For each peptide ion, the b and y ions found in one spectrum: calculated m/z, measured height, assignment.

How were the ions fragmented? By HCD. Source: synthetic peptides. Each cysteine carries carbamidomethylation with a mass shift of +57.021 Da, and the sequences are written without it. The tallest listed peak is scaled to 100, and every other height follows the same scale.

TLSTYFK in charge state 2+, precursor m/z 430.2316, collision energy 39
147.113	59	y_1
215.139	18	b_2
294.181	100	y_2
302.171	2	b_3
457.245	32	y_3
558.292	11	y_4
645.324	47	y_5
758.408	4	y_6

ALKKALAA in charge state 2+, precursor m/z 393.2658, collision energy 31
161.092	61	y_2
185.128	56	b_2
313.223	39	b_3
357.747	39	y_7^2
441.318	56	b_4
473.308	22	y_5
512.355	100	b_5
601.403	64	y_6
625.440	48	b_6

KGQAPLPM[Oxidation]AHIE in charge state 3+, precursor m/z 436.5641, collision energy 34
148.060	8	y_1
186.124	2	b_2
193.113	1	b_4^2
241.640	3	b_5^2
261.145	5	y_2
314.182	6	b_3
357.168	18	y_6^2
385.219	100	b_4
398.203	10	y_3
469.241	8	y_4
482.272	23	b_5
595.356	11	b_6
616.276	5	y_5
713.329	27	y_6
826.413	1	y_7

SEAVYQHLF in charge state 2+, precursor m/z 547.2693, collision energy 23
166.086	10	y_1
217.082	89	b_2
279.170	3	y_2
288.119	76	b_3
354.179	2	y_5^2
387.187	35	b_4
403.713	2	y_6^2
408.188	2	b_7^2
416.229	17	y_3
439.232	12	y_7^2
464.730	5	b_8^2
503.753	2	y_8^2
544.288	17	y_4
550.251	5	b_5
678.309	2	b_6
707.351	99	y_5
806.420	42	y_6
815.368	4	b_7
877.457	100	y_7
928.452	7	b_8
1006.499	1	y_8

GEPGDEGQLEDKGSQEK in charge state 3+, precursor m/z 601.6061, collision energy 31
147.113	29	y_1
187.071	10	b_2
284.124	59	b_3
517.262	34	y_9^2
548.267	27	y_5
609.802	67	y_11^2
674.323	78	y_12^2
676.362	15	y_6
731.836	52	y_13^2
760.347	100	y_14^2
791.389	11	y_7
808.874	34	y_15^2
920.432	14	y_8
1033.516	17	y_9

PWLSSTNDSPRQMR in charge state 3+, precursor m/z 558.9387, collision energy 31
175.119	5	y_1
284.139	34	b_2
306.159	1	y_2
344.190	3	y_5^2
387.706	22	y_6^2
397.223	4	b_3
484.255	1	b_4
502.241	1	y_8^2
552.764	3	y_9^2
571.287	1	b_5
596.280	9	y_10^2
639.796	57	y_11^2
696.338	100	y_12^2
774.404	4	y_6
789.378	43	y_13^2
901.405	1	b_8

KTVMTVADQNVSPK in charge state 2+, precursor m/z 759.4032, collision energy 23
147.113	8	y_1
230.150	23	b_2
244.166	77	y_2
329.218	19	b_3
331.198	54	y_3
460.259	37	b_4
544.309	14	y_5
561.307	26	b_5
595.298	10	y_11^2
660.375	52	b_6
672.367	53	y_6
686.350	9	b_13^2
695.356	10	y_13^2
731.412	21	b_7
787.394	40	y_7
846.439	37	b_8
858.432	100	y_8
957.500	56	y_9
974.498	8	b_9
1058.548	76	y_10
1088.541	8	b_10
1187.609	39	b_11
1189.588	65	y_11
1274.641	64	b_12
1288.657	60	y_12
1389.704	49	y_13

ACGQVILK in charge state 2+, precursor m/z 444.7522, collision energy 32
147.113	35	y_1
232.075	26	b_2
260.197	42	y_2
289.096	1	b_3
300.708	1	y_5^2
373.281	28	y_3
409.234	22	y_7^2
417.155	2	b_4
472.349	16	y_4
516.224	4	b_5
600.408	8	y_5
629.308	2	b_6
657.429	100	y_6
817.460	14	y_7

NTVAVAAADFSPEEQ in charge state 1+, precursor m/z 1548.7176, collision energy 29
147.076	2	y_1
216.098	3	b_2
276.119	5	y_2
315.166	10	b_3
386.203	30	b_4
485.272	23	b_5
502.214	100	y_4
556.309	22	b_6
589.246	29	y_5
627.346	23	b_7
698.383	14	b_8
736.315	7	y_6
813.410	23	b_9
851.342	4	y_7
922.379	8	y_8
960.479	14	b_10
993.416	6	y_9
1047.510	13	b_11
1064.453	7	y_10

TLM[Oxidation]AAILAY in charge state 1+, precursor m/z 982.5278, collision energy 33
182.081	1	y_1
215.139	4	b_2
253.118	2	y_2
362.174	28	b_3
366.202	2	y_3
433.212	46	b_4
504.249	100	b_5
617.333	52	b_6
730.417	11	b_7
801.454	4	b_8

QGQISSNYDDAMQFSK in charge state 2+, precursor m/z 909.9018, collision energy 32
147.113	21	y_1
186.087	40	b_2
234.145	33	y_2
314.146	100	b_3
381.213	50	y_3
427.230	6	b_4
509.272	40	y_4
640.312	28	y_5
711.349	29	y_6
826.376	25	y_7
941.403	25	y_8
1104.467	23	y_9
1218.510	18	y_10
1305.542	24	y_11
1392.574	49	y_12
1505.658	14	y_13

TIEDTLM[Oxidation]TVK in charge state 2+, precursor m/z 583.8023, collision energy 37
147.113	34	y_1
215.139	100	b_2
246.181	18	y_2
304.178	1	y_5^2
347.229	53	y_3
354.702	1	y_6^2
459.209	18	b_4
494.264	42	y_4
708.396	25	y_6
823.423	25	y_7
952.466	57	y_8
1065.550	1	y_9